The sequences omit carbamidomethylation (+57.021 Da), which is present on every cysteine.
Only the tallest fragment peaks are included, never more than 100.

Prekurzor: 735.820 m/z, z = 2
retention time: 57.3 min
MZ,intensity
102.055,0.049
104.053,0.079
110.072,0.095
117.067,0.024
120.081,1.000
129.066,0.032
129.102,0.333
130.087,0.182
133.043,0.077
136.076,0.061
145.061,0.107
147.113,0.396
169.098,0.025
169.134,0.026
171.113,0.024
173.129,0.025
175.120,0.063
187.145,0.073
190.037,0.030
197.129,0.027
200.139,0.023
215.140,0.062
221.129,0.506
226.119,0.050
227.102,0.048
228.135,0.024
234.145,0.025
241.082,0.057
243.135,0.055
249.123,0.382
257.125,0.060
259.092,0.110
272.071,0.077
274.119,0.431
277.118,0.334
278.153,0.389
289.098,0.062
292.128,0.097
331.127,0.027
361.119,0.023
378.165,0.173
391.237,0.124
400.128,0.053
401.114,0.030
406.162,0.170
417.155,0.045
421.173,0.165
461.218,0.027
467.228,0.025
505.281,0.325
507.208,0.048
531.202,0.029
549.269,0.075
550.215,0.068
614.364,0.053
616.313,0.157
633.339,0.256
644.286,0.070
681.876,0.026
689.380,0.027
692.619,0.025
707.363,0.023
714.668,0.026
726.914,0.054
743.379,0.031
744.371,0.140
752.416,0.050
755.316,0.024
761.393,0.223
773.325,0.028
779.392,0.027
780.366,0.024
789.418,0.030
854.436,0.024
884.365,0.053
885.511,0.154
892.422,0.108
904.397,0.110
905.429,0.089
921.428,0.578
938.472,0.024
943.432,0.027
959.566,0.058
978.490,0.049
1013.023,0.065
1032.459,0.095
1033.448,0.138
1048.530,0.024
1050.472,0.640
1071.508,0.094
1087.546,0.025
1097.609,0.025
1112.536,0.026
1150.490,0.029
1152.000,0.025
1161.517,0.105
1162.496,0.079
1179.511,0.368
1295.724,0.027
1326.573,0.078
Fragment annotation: y1 at 147.11 | y2 at 278.15 | y3 at 391.24 | y4 at 505.28 | y5 at 633.34 | y6 at 761.39 | y7 at 921.43 | y7++ at 461.22 | y8 at 1050.47 | y9 at 1179.51 | y10 at 1326.57 | b1 at 145.06 | b2 at 292.13 | b3 at 421.17 | b4 at 550.22 | y1-H2O at 129.10 | y1-NH3 at 130.09 | y5-NH3 at 616.31 | y6-NH3 at 744.37 | y7-NH3 at 904.40 | y8-H2O at 1032.46 | y8-NH3 at 1033.45 | y9-NH3 at 1162.50 | b2-H2O at 274.12 | a1 at 117.07 | int NL-CO at 200.14 | int NL at 228.14 | int EE-H2O at 241.08 | int FE-CO at 249.12 | int QQ at 257.13 | int EE at 259.09 | int FE at 277.12 | int CQ at 289.10 | int FEE at 406.16 | int CQQ at 417.16 | immonium E at 102.06 | immonium M at 104.05 | immonium F at 120.08 | immonium C(cam) at 133.04
Putative IDs:
* (+43.01)-TFEECQQNLMK | 0.99
Mods: carbamylation on the N-terminus
From protein: E3 SUMO-protein ligase RanBP2 (RANBP2, P49792)
Position in protein: 3036-3046
Protein's organism: Homo sapiens

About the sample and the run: Species: Homo sapiens. Recorded for this sample: strain: U2OS; treatment: untreated; time: 0 h; extract: His10-SUMO-2 conjugate purification (denaturing). Digestion was done with trypsin. How were the ions fragmented? By HCD.